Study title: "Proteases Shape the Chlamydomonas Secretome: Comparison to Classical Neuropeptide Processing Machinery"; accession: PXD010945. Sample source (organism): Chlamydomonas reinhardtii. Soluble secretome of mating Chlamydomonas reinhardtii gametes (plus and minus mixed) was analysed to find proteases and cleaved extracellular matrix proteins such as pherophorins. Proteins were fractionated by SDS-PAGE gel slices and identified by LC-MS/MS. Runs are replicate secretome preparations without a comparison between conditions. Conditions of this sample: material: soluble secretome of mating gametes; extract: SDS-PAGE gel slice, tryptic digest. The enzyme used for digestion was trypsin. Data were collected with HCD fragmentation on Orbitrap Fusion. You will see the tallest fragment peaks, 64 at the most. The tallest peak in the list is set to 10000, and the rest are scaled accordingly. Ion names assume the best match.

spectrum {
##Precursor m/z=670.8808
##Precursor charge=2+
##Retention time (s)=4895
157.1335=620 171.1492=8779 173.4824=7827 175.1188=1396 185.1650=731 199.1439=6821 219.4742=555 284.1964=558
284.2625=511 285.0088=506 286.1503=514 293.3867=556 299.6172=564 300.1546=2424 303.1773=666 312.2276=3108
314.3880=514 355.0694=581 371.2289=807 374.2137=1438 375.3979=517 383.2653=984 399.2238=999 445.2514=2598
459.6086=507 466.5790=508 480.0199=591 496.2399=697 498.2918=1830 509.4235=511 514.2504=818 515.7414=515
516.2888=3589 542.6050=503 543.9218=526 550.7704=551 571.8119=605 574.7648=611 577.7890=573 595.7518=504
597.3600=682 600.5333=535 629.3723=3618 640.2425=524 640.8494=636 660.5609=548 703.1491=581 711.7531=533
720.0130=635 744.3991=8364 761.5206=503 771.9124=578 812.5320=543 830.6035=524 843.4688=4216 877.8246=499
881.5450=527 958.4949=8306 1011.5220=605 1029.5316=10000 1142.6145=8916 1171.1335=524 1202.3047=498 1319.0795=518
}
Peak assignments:
175.1188 y1
303.1773 y2
374.2137 y3
445.2514 y4
516.2888 y5
629.3723 y6
744.3991 y7
843.4688 y8
958.4949 y9
1029.5316 y10
1142.6145 y11
571.8119 y11(2+)
199.1439 b2
312.2276 b3
383.2653 b4
498.2918 b5
597.3600 b6
286.1503 y2-NH3
1011.5220 y10-H2O
171.1492 a2
284.1964 internal-VLA
300.1546 internal-LAD
399.2238 internal-VLAD
Putative peptide: VVLADVDLAAAQR
Estimated confidence: high
Error: +0.8 ppm
Intensity explained: 73%
Backbone bonds with an ion: 11 of 12
Residues whose order the peaks leave open: none